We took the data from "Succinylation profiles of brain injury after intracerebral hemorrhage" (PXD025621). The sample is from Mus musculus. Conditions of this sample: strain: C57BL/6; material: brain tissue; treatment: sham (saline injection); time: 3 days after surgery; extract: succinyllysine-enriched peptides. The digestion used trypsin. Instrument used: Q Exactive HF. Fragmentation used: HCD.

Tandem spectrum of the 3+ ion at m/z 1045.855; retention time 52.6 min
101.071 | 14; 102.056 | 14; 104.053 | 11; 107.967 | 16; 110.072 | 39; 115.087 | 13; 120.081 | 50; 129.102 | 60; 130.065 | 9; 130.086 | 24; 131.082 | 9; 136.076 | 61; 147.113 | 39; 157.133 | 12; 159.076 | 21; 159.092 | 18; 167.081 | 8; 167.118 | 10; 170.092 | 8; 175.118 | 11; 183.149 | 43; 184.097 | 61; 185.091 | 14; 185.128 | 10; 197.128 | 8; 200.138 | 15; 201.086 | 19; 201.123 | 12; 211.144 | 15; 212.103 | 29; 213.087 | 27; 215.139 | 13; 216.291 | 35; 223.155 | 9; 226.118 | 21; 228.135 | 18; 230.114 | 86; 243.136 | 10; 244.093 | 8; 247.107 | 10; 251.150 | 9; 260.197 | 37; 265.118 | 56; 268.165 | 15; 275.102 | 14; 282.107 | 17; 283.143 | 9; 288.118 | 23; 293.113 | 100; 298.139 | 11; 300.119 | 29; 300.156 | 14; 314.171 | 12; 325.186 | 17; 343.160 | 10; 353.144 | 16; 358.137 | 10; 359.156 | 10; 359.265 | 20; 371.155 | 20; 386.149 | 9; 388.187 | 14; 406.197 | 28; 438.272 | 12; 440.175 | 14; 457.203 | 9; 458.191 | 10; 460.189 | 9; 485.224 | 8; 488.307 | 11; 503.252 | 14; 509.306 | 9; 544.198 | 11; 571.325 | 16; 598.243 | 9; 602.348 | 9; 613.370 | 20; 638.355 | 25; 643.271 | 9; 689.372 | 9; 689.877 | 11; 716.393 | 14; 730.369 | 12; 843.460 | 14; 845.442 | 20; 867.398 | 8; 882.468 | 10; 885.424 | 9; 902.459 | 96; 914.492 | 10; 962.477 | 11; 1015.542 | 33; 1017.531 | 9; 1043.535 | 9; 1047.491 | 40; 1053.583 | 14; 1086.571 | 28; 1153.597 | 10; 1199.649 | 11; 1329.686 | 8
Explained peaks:
147.113	y1
260.197	y2
359.265	y3
488.307	y4
602.348	y5
716.393	y6
845.442	y7
902.459	y8
1015.542	y9
1086.571	y10
1199.649	y11
293.113	b2
406.197	b3
503.252	b4
730.369	b7
843.460	b8
914.492	b9
1043.535	b10
129.102	y1-H2O
130.086	y1-NH3
885.424	y8-NH3
275.102	b2-H2O
388.187	b3-H2O
102.056	a1
265.118	a2
212.103	internal ASA-H2O
228.135	internal IGG
230.114	internal ASA
268.165	internal PIG
288.118	internal SAE
300.156	internal LGE
314.171	internal LAE
325.186	internal PIGG
343.160	internal NEV
358.137	internal ENN
359.156	internal ASAE
438.272	internal PIGGL
457.203	internal NNEV
460.189	internal C(+57.02)K(+100.02)A
509.306	internal PIGGLA
120.081	Imm-F
136.076	Imm-Y
Putative peptide: EYLPIGGLAEFC(+57.02)K(+100.02)ASAELALGENNEVLK - 99%
Modified residues: carbamidomethylation on C12 and succinylation on K13 | Monoisotopic mass: 3134.5482 Da | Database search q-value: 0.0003 | Source protein: Aspartate aminotransferase, mitochondrial (Got2, P05202) | Residues: 95-122 | Organism: Mus musculus | Neutral mass: 3134.543 Da